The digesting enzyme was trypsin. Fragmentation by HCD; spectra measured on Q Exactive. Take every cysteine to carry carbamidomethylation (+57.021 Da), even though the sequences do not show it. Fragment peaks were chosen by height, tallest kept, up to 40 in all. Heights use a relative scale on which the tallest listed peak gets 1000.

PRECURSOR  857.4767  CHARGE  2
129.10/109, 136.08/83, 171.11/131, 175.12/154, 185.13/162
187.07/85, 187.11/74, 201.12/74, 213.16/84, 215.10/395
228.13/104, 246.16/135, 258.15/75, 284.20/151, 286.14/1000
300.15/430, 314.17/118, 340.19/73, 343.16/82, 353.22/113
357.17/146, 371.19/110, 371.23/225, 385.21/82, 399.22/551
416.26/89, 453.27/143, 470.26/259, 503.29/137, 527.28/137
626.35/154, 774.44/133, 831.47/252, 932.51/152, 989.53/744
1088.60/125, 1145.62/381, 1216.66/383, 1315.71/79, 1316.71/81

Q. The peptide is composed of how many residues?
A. Number of residues: 19.

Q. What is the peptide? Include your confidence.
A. VDALVAGVGTGGTISGIAR, probability 99%

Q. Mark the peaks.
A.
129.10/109 n/a, 136.08/83 n/a, 171.11/131 internal VA, 175.12/154 y1, 185.13/162 internal AL
187.07/85 internal DA, 187.11/74 a2, 201.12/74 internal IS, 213.16/84 internal LV, 215.10/395 b2
228.13/104 internal VAG, 246.16/135 y2, 258.15/75 a3, 284.20/151 internal ALV, 286.14/1000 b3
300.15/430 internal DAL, 314.17/118 n/a, 340.19/73 n/a, 343.16/82 n/a, 353.22/113 n/a
357.17/146 n/a, 371.19/110 n/a, 371.23/225 a4, 385.21/82 n/a, 399.22/551 b4
416.26/89 y4, 453.27/143 n/a, 470.26/259 n/a, 503.29/137 y5, 527.28/137 n/a
626.35/154 b7, 774.44/133 y8, 831.47/252 y9, 932.51/152 y10, 989.53/744 y11
1088.60/125 y12, 1145.62/381 y13, 1216.66/383 y14, 1315.71/79 n/a, 1316.71/81 n/a

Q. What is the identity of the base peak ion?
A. That peak, m/z 286.14, is b3: the first 3 residues (VDA), charge 1+.

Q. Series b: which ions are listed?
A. b2, b3, b4 and b7.

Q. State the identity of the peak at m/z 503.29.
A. m/z 503.29 corresponds to y5, i.e. the last 5 residues (SGIAR), charge 1+.